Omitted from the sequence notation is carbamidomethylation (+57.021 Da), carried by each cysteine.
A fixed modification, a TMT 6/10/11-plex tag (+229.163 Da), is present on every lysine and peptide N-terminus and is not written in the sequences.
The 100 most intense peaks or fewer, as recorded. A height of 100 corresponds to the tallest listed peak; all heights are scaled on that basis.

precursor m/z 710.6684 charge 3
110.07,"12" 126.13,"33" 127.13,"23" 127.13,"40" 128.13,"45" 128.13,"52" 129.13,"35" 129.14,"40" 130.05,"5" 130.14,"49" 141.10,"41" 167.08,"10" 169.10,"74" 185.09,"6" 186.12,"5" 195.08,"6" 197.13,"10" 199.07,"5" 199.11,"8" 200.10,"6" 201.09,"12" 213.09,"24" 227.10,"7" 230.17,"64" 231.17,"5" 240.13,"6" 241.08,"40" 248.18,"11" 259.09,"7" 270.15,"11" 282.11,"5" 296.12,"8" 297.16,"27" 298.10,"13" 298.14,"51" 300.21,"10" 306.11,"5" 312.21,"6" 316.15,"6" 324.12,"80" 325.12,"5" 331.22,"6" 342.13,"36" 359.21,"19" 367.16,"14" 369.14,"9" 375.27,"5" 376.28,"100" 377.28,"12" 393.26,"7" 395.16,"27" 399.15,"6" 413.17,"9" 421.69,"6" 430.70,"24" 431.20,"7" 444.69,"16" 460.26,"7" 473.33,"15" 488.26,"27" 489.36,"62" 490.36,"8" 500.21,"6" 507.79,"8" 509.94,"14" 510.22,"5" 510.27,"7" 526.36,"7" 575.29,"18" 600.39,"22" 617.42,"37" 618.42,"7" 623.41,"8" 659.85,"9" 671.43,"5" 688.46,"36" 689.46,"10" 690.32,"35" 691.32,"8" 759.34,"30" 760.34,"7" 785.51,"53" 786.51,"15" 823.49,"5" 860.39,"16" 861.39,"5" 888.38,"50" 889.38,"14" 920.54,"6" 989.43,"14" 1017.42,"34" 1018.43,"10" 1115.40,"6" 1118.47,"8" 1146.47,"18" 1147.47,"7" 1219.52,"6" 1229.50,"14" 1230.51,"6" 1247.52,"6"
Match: EESDS[Phospho]EEETPAQIK - secure
Chemical formula: C80[13C]8H143N18[15N]2O38P
Share of listed intensity explained: 58%
Protein: Treacle protein (Tcof1, O08784)
Protein's organism: Mus musculus
Residues the ladder does not order: S5-E7, E8-T9
Peak assignments: 126.13 reporter; 127.13 reporter; 127.13 reporter; 128.13 reporter; 128.13 reporter; 129.13 reporter; 129.14 reporter; 130.14 reporter; 230.17 tag ion; 231.17 tag ion isotope; 270.15 internal TPA; 297.16 internal PAQ; 331.22 a1; 359.21 b1; 376.28 y1; 377.28 y1 isotope; 393.26 y5 2+; 460.26 a2; 488.26 b2; 489.36 y2; 490.36 y2 isotope; 575.29 b3; 600.39 y3-NH3; 617.42 y3; 618.42 y3 isotope; 671.43 y4-NH3; 688.46 y4; 689.46 y4 isotope; 690.32 b4; 691.32 b4 isotope; 759.34 b5-H3PO4; 760.34 b5-H3PO4 isotope; 785.51 y5; 786.51 y5 isotope; 888.38 b6-H3PO4; 889.38 b6-H3PO4 isotope; 1017.42 b7-H3PO4; 1018.43 b7-H3PO4 isotope; 1115.40 b7; 1146.47 b8-H3PO4; 1147.47 b8-H3PO4 isotope; 1247.52 b9-H3PO4

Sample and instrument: Sample source (organism): Mus musculus. Sample details: strain: C57BL/6J; material: pancreatic islets.